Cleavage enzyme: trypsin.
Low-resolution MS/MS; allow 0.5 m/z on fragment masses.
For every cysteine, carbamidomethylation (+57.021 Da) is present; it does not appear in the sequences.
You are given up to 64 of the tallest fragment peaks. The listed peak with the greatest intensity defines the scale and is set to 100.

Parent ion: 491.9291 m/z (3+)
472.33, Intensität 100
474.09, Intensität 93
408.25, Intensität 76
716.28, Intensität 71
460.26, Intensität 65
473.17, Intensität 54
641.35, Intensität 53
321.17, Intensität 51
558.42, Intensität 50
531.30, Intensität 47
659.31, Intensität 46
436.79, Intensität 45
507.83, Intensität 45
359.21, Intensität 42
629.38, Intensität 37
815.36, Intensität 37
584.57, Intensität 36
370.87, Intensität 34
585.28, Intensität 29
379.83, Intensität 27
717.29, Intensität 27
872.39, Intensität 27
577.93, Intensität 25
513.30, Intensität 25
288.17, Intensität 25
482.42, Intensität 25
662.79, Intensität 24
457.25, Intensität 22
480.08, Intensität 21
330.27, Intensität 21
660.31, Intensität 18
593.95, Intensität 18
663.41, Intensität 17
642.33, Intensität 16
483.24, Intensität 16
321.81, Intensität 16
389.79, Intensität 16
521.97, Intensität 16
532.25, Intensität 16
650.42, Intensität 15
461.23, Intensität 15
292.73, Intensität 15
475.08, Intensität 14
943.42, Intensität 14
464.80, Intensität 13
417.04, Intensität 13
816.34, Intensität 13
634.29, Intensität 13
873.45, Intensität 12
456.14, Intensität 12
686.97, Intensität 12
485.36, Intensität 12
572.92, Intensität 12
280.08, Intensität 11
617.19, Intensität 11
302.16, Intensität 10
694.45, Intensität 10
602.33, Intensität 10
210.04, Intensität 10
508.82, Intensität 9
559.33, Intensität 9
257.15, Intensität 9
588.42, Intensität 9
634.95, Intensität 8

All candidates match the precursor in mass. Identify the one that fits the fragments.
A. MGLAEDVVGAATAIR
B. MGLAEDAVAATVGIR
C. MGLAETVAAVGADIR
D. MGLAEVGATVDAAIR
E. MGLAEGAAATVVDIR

A: MGLAEDVVGAATAIR. b and y ions that find a matching peak: 14 for A, 4 for B, 5 for C, 7 for D and 4 for E.

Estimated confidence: 0.99
Explained peaks:
288.17,y2
302.16,b3
330.27,y7²⁺
359.21,y3
379.83,y8²⁺
408.25,b8²⁺
436.79,b9²⁺
460.26,y4
461.23,y4 13C
472.33,b10²⁺
507.83,b11²⁺
513.30,y5-H2O
531.30,y5
532.25,y5 13C
558.42,b12²⁺
593.95,b13²⁺
602.33,y6
617.19,b6
650.42,b14²⁺
659.31,y7
660.31,y7 13C
716.28,b7
717.29,b7 13C
815.36,b8
816.34,b8 13C
872.39,b9
873.45,b9 13C
943.42,b10